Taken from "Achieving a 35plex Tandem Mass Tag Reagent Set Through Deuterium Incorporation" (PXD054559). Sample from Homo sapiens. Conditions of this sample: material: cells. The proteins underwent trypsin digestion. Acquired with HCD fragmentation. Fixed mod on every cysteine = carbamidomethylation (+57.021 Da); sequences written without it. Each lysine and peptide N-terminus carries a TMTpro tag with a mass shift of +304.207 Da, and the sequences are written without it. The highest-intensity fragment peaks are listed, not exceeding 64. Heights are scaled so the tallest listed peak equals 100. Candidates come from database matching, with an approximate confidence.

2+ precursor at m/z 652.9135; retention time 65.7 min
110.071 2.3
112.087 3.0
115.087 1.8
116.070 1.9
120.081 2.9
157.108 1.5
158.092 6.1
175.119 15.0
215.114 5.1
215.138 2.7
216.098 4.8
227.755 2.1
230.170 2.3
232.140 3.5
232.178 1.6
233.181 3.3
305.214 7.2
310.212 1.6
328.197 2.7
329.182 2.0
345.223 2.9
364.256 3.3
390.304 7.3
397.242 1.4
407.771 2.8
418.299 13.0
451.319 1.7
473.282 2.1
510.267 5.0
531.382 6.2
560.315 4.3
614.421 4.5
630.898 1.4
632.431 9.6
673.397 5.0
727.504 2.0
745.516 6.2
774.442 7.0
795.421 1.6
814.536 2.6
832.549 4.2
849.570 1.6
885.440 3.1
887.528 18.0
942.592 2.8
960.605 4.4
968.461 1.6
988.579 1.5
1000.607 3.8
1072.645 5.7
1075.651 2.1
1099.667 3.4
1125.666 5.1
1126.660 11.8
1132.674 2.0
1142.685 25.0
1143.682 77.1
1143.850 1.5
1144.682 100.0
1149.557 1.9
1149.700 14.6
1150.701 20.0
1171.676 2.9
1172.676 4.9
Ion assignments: 175.119 = y1, 232.140 = y2, 345.223 = y3, 473.282 = y4, 560.315 = y5, 673.397 = y6, 774.442 = y7, 887.528 = y8, 418.299 = b1, 531.382 = b2, 632.431 = b3, 745.516 = b4, 832.549 = b5, 960.605 = b6, 157.108 = y1-H2O, 158.092 = y1-NH3, 215.114 = y2-NH3, 328.197 = y3-NH3, 614.421 = b3-H2O, 727.504 = b4-H2O, 814.536 = b5-H2O, 942.592 = b6-H2O, 390.304 = a1, 329.182 = internal-LSQ, 112.087 = R-NH3 immonium, 305.214 = intact tag
Proposed peptides:
- ILTLSQIGR, probability 99%
Modified residues: only the fixed ones
Chemical formula: C52[13C]7H106N14[15N]2O16
Precursor error: -1.8 ppm
Intensity explained: 31%
Backbone bonds with an ion: 8 of 8
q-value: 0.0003
Protein match: 26S proteasome non-ATPase regulatory subunit 5 (PSMD5, Q16401)
Protein positions: 101-109
Taxon: Homo sapiens
Residues whose order the peaks leave open: none